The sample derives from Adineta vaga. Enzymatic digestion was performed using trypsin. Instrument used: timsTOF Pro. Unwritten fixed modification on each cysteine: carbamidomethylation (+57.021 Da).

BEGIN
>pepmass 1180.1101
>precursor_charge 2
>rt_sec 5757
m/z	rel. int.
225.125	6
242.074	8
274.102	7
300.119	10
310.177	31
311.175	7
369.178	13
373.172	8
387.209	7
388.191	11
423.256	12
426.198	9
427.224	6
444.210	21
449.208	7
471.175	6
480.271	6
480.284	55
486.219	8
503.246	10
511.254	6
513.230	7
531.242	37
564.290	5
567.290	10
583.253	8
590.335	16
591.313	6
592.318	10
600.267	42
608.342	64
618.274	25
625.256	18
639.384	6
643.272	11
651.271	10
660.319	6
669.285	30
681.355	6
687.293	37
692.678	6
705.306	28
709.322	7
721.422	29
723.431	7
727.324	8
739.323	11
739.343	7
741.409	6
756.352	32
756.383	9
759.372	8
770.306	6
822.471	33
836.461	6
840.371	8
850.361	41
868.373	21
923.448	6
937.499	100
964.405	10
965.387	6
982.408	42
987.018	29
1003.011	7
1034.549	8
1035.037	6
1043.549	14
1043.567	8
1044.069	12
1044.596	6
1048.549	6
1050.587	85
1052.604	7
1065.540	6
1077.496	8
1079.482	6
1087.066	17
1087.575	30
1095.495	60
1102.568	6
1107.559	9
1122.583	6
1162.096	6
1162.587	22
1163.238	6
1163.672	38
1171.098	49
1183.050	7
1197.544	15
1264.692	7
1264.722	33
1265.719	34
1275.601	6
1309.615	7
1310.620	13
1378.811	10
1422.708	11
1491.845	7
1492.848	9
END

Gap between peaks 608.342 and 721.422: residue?
The residue mass of leucine or isoleucine (L/I) is 113.084, which matches the gap of 113.080.

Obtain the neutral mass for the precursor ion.
2358.206 Da, which is the difference m/z − 1.00728 multiplied by 2.

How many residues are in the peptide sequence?
The peptide is 22 residues long.

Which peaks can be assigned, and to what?
310.18 [y2], 423.26 [y3], 480.28 [y4], 608.34 [y5], 721.42 [y6], 822.47 [y7], 937.50 [y8], 1050.59 [y9], 1163.67 [y10], 1264.72 [y11], 1491.85 [y13], 987.02 [y18++], 1043.55 [y19++], 1087.07 [y20++], 1122.58 [y21++], 274.10 [b3], 444.21 [b5], 531.24 [b6], 618.27 [b7], 705.31 [b8], 868.37 [b9], 982.41 [b10], 1095.50 [b11], 1309.62 [b13], 1422.71 [b14], 591.31 [y5-NH3], 1034.55 [y19-H2O++], 1035.04 [y19-NH3++], 369.18 [b4-H2O], 426.20 [b5-H2O], 513.23 [b6-H2O], 600.27 [b7-H2O], 687.29 [b8-H2O], 850.36 [b9-H2O], 964.41 [b10-H2O], 965.39 [b10-NH3], 1077.50 [b11-H2O], 503.25 [a6], 840.37 [a9], 1171.10 [p-H2O++], 1087.58 [y20++ isotope], 1265.72 [y11 isotope], 1492.85 [y13 isotope]

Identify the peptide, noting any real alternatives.
DASLGSSSYNLTLLDTLQGLYK (99%)

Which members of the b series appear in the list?
b3, b5, b6, b7, b8, b9, b10, b11, b13 and b14.

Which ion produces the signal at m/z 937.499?
The peak at m/z 937.499 is assigned to y8, which represents the last 8 residues (DTLQGLYK), charge 1+.